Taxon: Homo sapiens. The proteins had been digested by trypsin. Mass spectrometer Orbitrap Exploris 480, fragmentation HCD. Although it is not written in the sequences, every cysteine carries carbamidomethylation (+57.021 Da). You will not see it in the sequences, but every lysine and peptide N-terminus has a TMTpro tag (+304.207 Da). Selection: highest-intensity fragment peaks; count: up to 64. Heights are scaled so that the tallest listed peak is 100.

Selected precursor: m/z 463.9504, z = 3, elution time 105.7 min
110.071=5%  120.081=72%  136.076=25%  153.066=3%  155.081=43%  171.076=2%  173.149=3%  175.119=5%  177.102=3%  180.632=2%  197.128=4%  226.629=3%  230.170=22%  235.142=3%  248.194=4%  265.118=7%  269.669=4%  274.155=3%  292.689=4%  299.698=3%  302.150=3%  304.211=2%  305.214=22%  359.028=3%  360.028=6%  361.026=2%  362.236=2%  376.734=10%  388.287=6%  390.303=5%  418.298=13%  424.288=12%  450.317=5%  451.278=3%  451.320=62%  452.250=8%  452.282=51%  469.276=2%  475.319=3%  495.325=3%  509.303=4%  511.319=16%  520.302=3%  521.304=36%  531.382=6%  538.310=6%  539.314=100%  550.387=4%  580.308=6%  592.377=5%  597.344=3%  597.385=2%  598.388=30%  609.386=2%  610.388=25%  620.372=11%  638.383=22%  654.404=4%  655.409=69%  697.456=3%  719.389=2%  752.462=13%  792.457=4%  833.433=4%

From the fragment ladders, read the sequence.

The precursor ion at m/z 463.9504 carries charge 3+, so its neutral mass is 1388.829 Da.

y series, read from the C-terminus, starting from water plus a proton (19.018):
y1 451.320: +432.302 = K(+304.21)
y2 598.388: +147.068 = F
y3 655.409: +57.021 = G
y4 752.462: +97.053 = P
Delta (MH+ - last y): 637.37 = perhaps F + W, after taking off the terminal +304.21 (order unknown)

We read the b series from the N-terminus, starting from a proton (1.007):
b1 452.282: +451.275 = F with the terminal +304.21
b2 539.314: +87.032 = S
b3 638.383: +99.069 = V
b5 792.457: +154.074 = perhaps G + P (order unknown)
Step from the last b ion to MH+ less water: 579.37 = perhaps F + K(+304.21) (order unknown)

Matched to FSVPGFK, 1388.831 Da calc.

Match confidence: 99%
Labelled peaks: {"immonium F": 120.081, "PG internal": 155.081, "VP internal": 197.128, "y(2)^2": 299.698, "PGF internal": 302.150, "tag ion": 305.214, "y(4)^2": 376.734, "a(1)": 424.288, "y(1)": 451.320, "b(1)": 452.282, "a(2)": 511.319, "b(2)-H2O": 521.304, "b(2)": 539.314, "y(2)": 598.388, "a(3)": 610.388, "b(3)-H2O": 620.372, "b(3)": 638.383, "y(3)": 655.409, "y(4)": 752.462, "b(5)": 792.457}